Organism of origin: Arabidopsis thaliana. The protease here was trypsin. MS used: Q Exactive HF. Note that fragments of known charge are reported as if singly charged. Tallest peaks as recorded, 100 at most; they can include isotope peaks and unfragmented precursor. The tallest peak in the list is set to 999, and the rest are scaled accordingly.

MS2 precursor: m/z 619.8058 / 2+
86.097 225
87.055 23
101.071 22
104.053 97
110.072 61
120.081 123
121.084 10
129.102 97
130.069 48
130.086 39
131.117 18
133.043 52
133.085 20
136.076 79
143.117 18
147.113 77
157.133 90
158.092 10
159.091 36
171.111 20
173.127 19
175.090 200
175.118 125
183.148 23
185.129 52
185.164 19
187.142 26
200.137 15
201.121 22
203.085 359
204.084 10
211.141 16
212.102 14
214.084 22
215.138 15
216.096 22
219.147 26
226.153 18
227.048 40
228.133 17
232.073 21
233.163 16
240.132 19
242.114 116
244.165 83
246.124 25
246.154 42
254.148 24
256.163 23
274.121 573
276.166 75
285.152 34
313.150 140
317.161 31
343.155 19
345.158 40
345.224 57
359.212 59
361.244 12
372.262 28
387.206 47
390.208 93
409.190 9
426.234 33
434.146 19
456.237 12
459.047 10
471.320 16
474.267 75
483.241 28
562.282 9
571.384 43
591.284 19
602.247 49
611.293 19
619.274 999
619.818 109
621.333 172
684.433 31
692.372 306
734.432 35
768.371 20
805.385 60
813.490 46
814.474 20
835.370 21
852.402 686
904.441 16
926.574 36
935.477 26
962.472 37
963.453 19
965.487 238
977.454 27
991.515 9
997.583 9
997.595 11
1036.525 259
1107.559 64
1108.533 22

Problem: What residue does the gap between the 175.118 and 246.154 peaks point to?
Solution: Taking the difference yields 71.036, in agreement with alanine (A), residue mass 71.037.

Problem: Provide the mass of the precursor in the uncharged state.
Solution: 1237.597 Da [(m/z − 1.00728) × 2].

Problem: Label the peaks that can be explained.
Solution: [(175.118, "y1"), (246.154, "y2"), (345.224, "y3"), (474.267, "y4"), (692.372, "y6"), (852.402, "y7"), (965.487, "y8"), (1036.525, "y9"), (1107.559, "y10"), (203.085, "b2"), (274.121, "b3"), (387.206, "b4"), (158.092, "y1-NH3"), (835.370, "y7-NH3"), (175.090, "a2"), (246.124, "a3"), (359.212, "a4"), (611.293, "p-NH3++"), (143.117, "internal VA-CO"), (157.133, "internal AL-CO"), (171.111, "internal VA"), (185.129, "internal AL"), (232.073, "internal C[+57.0215]A"), (256.163, "internal AAL"), (345.158, "internal ALC[+57.0215]"), (86.097, "imm(L/I)"), (104.053, "imm(M)"), (120.081, "imm(F)"), (133.043, "imm(C(cam))"), (121.084, "imm(F) isotope")]

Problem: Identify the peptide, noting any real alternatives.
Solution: MAALC[+57.0215]AFEVAR
Probability: 99%

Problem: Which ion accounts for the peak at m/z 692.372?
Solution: The annotation at m/z 692.372 is y6, which stands for the last 6 residues (AFEVAR), charge 1+.